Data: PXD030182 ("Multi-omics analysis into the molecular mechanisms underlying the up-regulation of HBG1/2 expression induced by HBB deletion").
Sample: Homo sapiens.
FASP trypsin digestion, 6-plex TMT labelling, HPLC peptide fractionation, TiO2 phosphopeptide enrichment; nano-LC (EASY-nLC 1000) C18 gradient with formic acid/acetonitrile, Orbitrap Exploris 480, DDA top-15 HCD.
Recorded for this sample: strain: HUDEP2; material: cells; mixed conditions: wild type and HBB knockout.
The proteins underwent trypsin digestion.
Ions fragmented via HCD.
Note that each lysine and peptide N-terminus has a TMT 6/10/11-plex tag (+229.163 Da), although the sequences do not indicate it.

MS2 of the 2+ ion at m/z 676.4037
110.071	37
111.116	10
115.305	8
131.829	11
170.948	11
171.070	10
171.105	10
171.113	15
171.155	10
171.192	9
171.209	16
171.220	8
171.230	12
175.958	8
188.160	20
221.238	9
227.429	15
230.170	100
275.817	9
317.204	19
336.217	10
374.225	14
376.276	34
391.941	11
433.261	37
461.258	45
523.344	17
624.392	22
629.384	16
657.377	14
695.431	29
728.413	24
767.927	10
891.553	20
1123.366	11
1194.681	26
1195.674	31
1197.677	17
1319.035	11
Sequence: SGSPVATFK, 99%
Modified residues: only the fixed ones
Calculated monoisotopic mass: 1350.7913 Da
Precursor mass error: +1.1 ppm
Share of listed intensity explained: 52%
Bonds covered: 7 of 8
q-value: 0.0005
Peak annotations: 230.17 intact tag; 317.20 b1; 374.23 b2; 376.28 y1; 433.26 a3; 461.26 b3; 523.34 y2; 624.39 y3; 629.38 a5; 657.38 b5; 695.43 y4; 728.41 b6; 891.55 y6